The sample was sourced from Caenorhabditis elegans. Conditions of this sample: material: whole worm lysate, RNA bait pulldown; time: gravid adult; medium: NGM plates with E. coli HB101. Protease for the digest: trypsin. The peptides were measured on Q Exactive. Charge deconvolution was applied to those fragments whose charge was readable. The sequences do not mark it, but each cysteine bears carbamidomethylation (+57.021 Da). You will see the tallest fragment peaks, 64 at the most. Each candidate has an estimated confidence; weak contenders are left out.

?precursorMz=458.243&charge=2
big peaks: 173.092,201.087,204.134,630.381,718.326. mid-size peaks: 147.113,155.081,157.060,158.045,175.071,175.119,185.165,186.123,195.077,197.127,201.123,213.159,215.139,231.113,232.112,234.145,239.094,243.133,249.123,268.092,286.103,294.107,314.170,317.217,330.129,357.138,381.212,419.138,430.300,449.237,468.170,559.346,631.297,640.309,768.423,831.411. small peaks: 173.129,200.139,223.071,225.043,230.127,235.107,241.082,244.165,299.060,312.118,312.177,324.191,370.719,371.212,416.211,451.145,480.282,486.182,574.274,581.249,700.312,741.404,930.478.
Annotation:
mz,ion
147.113,y1 +K
204.134,y2 +G
317.217,y3 +L
430.300,y4 +L
559.346,y5 +E
630.381,y6 +A
158.045,b1 +(fo)-E
286.103,b2 +Q
357.138,b3 +A
486.182,b4 +E
186.123,y2-H2O
370.719,y7-H2O++
371.212,y7-NH3++
268.092,b2-H2O
468.170,b4-H2O
449.237,prec-H2O++
314.170,internal AEL
Rank 1: (fo)-EQAELLGK
Assignment confidence: strong, 85%
Close rivals: other (very weak, 15%)
Modified residues: formylation on the N-terminus
Chemical formula: C39H66N10O15
Explained intensity: 37%
Cleavages seen: 7 of 7
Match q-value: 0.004
Protein match: Serine/threonine-protein phosphatase Pgam5, mitochondrial (pgam-5, Q09422)
Protein positions: 120-127
Observed mass: 914.471 Da